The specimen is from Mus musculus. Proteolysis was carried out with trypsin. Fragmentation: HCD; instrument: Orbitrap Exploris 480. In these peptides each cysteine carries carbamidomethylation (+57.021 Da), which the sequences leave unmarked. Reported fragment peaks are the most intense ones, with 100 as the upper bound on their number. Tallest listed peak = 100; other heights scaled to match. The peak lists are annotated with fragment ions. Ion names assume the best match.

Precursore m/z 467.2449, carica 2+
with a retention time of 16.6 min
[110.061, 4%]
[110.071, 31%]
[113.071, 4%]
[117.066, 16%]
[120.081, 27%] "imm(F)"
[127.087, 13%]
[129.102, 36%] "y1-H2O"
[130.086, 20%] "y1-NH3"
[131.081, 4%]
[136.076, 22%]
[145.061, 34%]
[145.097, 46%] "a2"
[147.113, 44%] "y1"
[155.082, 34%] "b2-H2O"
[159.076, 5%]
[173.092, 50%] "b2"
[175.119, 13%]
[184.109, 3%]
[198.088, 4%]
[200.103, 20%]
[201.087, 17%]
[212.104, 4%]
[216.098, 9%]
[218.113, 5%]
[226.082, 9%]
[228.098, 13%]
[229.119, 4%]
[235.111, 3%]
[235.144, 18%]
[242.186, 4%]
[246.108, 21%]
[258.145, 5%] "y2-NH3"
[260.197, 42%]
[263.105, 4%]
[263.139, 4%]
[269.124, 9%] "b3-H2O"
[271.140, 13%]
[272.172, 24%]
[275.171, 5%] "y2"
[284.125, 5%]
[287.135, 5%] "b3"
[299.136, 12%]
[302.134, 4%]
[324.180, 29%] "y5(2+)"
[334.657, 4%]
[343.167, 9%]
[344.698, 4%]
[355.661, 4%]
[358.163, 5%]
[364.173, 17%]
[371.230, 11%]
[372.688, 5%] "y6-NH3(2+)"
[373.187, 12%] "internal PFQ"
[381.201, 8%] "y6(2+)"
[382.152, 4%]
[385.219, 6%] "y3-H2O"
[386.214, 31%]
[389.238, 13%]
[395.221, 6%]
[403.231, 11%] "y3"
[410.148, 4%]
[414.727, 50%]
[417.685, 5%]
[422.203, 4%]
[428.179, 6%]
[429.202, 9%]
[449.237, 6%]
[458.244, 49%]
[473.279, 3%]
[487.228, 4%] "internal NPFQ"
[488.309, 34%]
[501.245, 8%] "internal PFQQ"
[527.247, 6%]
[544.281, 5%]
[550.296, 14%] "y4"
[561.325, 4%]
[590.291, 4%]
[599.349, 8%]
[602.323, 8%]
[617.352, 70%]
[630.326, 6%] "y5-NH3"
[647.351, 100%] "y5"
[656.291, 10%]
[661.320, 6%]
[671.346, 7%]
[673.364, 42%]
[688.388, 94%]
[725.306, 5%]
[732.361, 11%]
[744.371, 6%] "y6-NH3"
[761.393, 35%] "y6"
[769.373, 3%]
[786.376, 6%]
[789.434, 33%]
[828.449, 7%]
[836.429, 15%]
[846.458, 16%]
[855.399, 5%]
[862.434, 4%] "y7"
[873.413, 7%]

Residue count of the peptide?
The peptide has 8 residues.

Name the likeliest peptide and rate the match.
ATNPFQQK
Confidence: confident

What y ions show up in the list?
y1, y2, y3, y4, y5, y6 and y7.